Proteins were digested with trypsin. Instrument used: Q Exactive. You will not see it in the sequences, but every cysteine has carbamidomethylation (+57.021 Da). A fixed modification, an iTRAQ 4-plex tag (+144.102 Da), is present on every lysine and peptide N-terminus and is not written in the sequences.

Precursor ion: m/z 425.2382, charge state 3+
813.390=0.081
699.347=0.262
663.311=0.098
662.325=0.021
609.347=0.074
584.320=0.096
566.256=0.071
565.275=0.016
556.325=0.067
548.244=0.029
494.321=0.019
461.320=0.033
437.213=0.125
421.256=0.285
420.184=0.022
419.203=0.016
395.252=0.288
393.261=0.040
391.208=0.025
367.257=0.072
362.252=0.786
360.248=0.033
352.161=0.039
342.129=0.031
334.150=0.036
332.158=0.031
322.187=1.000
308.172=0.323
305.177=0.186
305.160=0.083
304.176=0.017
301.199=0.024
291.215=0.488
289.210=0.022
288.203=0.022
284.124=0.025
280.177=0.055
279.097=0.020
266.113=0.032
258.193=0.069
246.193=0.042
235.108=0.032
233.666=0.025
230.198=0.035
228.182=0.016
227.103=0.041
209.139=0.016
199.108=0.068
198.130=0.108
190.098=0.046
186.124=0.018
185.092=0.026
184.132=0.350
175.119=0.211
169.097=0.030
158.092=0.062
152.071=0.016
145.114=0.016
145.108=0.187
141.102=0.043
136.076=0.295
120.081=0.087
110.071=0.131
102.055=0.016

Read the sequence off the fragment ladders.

The 3+ precursor at m/z 425.2382 corresponds to a neutral mass of 1272.693 Da.

y series (read from the C-terminus; start 19.018, water plus a proton):
y1 291.215: +272.197 = K(+144.10)
y2 362.252: +71.037 = A
y3 461.320: +99.068 = V
From the final y ion to the whole peptide (MH+): 812.38 = a gap that this step does not resolve

We read the b series from the N-terminus, starting from a proton (1.007):
b1 308.172: +307.165 = Y with the terminal +144.10
b2 421.256: +113.084 = L/I
b3 584.320: +163.064 = Y
b4 699.347: +115.027 = D
b5 813.390: +114.043 = N
Remainder from the last b ion to MH+ minus water: 442.30 = a gap that this step does not resolve

Answer: the peptide is YIYDNVAK, with calculated mass 1272.696 Da. The ladders do not distinguish L from I.

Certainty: 99%
Peaks accounted for: 136.076: imm(Y); 145.108: cleaved tag; 279.097: int. YD; 280.177: a1; 291.215: y1; 308.172: b1; 362.252: y2; 393.261: a2; 421.256: b2; 461.320: y3; 556.325: a3; 584.320: b3; 699.347: b4; 813.390: b5